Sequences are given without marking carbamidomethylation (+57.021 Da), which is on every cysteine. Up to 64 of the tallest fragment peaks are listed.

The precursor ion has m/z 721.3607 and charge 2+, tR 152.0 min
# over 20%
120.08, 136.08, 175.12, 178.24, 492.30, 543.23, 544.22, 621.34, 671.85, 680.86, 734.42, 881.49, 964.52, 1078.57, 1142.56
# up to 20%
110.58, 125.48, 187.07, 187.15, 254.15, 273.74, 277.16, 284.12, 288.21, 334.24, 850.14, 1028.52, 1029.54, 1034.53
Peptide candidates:
1) EGINM(+15.99)FLEGFIR, 99%
Modifications: oxidation on M5
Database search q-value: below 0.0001
Protein match: ABC transporter, class E (abce-1, Q9U2K8)
Location: 318-329
Taxon: Caenorhabditis elegans
Neutral mass: 1440.707 Da
Order taken from the database: E1-G2, G9-F10
Peak assignments: y1 +R (175.12), y2 +I (288.21), y4 +GF (492.30), y5 +E (621.34), y6 +L (734.42), y7 +F (881.49), y8 +M(+15.99) (1028.52), y9 +N (1142.56), b2 +EG (187.07), y9-64 (1078.57), b5-18 (543.23), F immonium (120.08)

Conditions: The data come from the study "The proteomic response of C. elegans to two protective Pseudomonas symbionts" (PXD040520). Source organism: Caenorhabditis elegans. Experimental condition: material: whole body; genotype: wild type; treatment: Pseudomonas lurida MYb11; time: 12 h post L4 (young adult); medium: peptone-free medium plates. The digestion used trypsin. Instrument: Orbitrap Fusion Lumos (fragmentation by HCD).